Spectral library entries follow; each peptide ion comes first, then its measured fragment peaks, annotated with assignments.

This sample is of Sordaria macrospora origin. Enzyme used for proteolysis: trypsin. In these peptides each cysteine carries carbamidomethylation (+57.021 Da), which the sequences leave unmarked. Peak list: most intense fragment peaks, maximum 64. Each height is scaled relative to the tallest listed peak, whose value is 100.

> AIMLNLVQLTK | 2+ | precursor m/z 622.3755
86.095, 36% immonium L/I
104.053, 33% immonium M
120.081, 12%
126.446, 1%
126.457, 1%
129.102, 8% y1-H2O
130.086, 4% y1-NH3
147.113, 11% y1
157.133, 100% a2
172.115, 6%
185.128, 73% b2
187.144, 2%
191.117, 6%
200.139, 2% int(LN-CO)
217.136, 40% int(IM-CO)
219.112, 1%
228.134, 14% int(LN)
230.149, 3% y2-H2O
243.153, 1%
245.132, 14% int(IM)
248.160, 14% y2
271.147, 17%
298.161, 1% b3-H2O
316.168, 27% b3
327.202, 7% int(NLV)
341.217, 12% int(LNL)
343.196, 1% int(QLT)
359.174, 13% int(MLN)
361.244, 14% y3
395.270, 1%
401.260, 1% a4
429.251, 3% b4
440.284, 1% int(LNLV)
442.261, 2%
444.262, 3%
454.306, 1%
455.258, 5% int(NLVQ)
458.237, 1%
471.289, 7% y4-H2O
472.270, 17% y4-NH3
489.302, 27% y4
498.273, 3%
526.274, 3% b5-NH3
543.314, 1%
551.314, 3%
568.340, 5%
571.328, 5%
587.352, 1%
588.368, 32% y5
656.376, 2% b6
669.392, 2%
681.426, 2%
699.377, 2%
701.456, 24% y6
798.470, 7% y7-NH3
812.458, 2%
815.497, 82% y7
826.457, 2%
869.468, 1%
911.553, 4% y8-NH3
928.579, 55% y8
939.556, 2%
1042.596, 2% y9-NH3
1059.621, 62% y9
Reliability: 99%

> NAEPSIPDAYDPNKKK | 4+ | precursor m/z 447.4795
129.102, 20% y1-H2O
130.086, 7% y1-NH3
136.076, 10% immonium Y
147.113, 8% y1
149.023, 31%
155.117, 2%
159.076, 4% int(DA-CO)
167.034, 4%
167.081, 8% int(PS-H2O)
169.061, 9% b2-NH3
173.128, 3%
185.092, 17% int(PS)
187.071, 5% int(DA)
207.112, 2%
209.092, 4%
212.103, 6% int(PN)
213.087, 30% int(PD)
256.091, 4%
257.197, 5% y2-H2O
275.207, 5% y2
278.114, 3%
280.165, 5%
284.124, 21% int(PDA)
296.123, 5%
298.103, 7% b3-NH3
299.191, 3% y5-NH3++
315.129, 47% b3
315.176, 7%
323.171, 7%
340.197, 12% int(PNK)
350.132, 5% int(DAY)
371.167, 48%
392.540, 8% y10+++
399.150, 3%
401.182, 2%
403.300, 4% y3
419.192, 8%
465.160, 3% int(DAYD)
468.293, 10% int(PNKK)
481.204, 10% b5-H2O
482.262, 7% y8++
486.302, 5%
499.215, 11% b5
517.345, 8% y4
524.257, 2%
530.776, 3% y9-H2O++
559.179, 2%
562.213, 39% int(PDAYD)
579.297, 3% y10-H2O++
583.316, 2%
594.285, 4% b6-H2O
596.384, 19%
597.373, 3% y5-NH3
612.295, 2% b6
614.398, 100% y5
729.426, 8% y6
892.491, 9% y7
932.447, 2%
963.527, 14% y8
1029.497, 3%
1061.517, 2% y9-NH3
1078.542, 32% y9
1079.562, 2%
1175.601, 38% y10
Reliability: 99%

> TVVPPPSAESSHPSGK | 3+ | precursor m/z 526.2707
110.070, 3% immonium H
126.055, 16%
128.107, 3%
157.097, 2% int(PS-CO)
167.118, 5% int(PP-CO)
169.133, 14% int(VP-CO)
173.128, 100% a2
185.092, 3% int(PS)
186.124, 1% y2-H2O
195.112, 8% int(PP)
197.128, 9% int(VP)
201.123, 96% b2
204.134, 5% y2
238.118, 1%
255.171, 4%
257.197, 5%
260.124, 2%
291.166, 3% y3
300.191, 9% b3
370.207, 5% y4-H2O
388.219, 36% y4
482.226, 2% int(PPSAE)
493.729, 1% y10++
533.249, 2% y11-H2O++
542.257, 13% y11++
575.263, 1%
579.276, 2% int(PPPSAE)
581.780, 6% y12-H2O++
590.782, 50% y12++
612.313, 1% y6
630.303, 3% y13-H2O++
668.300, 2%
678.286, 1%
696.289, 6%
699.342, 7% y7
735.330, 1%
765.356, 3%
775.336, 4%
793.345, 15%
828.378, 4% y8
862.403, 2%
872.378, 3%
890.399, 13%
899.425, 6% y9
968.443, 1% y10-H2O
986.455, 12% y10
1052.463, 1%
1065.487, 4% y11-H2O
1083.500, 46% y11
1162.538, 2% y12-H2O
1180.561, 33% y12
1277.610, 49% y13
Reliability: 99%

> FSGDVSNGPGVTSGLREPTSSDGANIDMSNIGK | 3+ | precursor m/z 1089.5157
235.101, 7%
260.087, 10% int(SGD)
274.119, 4% b3-H2O
317.219, 7% y3
331.162, 6%
359.155, 10% int(SGDV)
389.146, 4% b4-H2O
407.155, 26% b4
431.260, 5% y4
461.202, 5%
476.178, 3%
478.226, 14% a5
488.212, 5% b5-H2O
506.224, 8% b5
518.292, 9% y5
649.336, 20% y6
707.305, 3% b7
729.284, 3%
764.356, 16% y7
765.341, 4%
877.450, 6% y8
932.466, 6%
946.940, 4%
956.012, 6%
991.480, 8% y9
999.433, 3%
1031.505, 7% y20++
1071.994, 5%
1083.832, 5% p-NH3+++
1119.547, 22% y11
1131.518, 4%
1175.559, 3%
1204.078, 3%
1234.568, 7% y12
1243.578, 5% b26-NH3++
1252.115, 18% y25++
1252.606, 37% y25++ iso1
1272.101, 3% y26-NH3++
1272.588, 5%
1280.616, 12% y26++
1281.119, 34% y26++ iso1
1321.595, 8% y13
1329.610, 5%
1337.623, 10% y27++
1338.150, 23%
1372.646, 7% y28-NH3++
1400.612, 3%
1408.617, 4% y14
1409.642, 3% b29-H2O++
1431.178, 7%
1441.680, 4%
1517.204, 5%
1606.719, 5% y16
1607.697, 5%
1642.725, 5%
1643.756, 5% b17-NH3
1660.773, 4% b17
2061.976, 10% y20
2149.024, 19% y21
2178.131, 20%
2233.053, 3% y22-NH3
2250.069, 71% y22
2744.231, 20% y28-NH3
2761.276, 100% y28
Reliability: 99%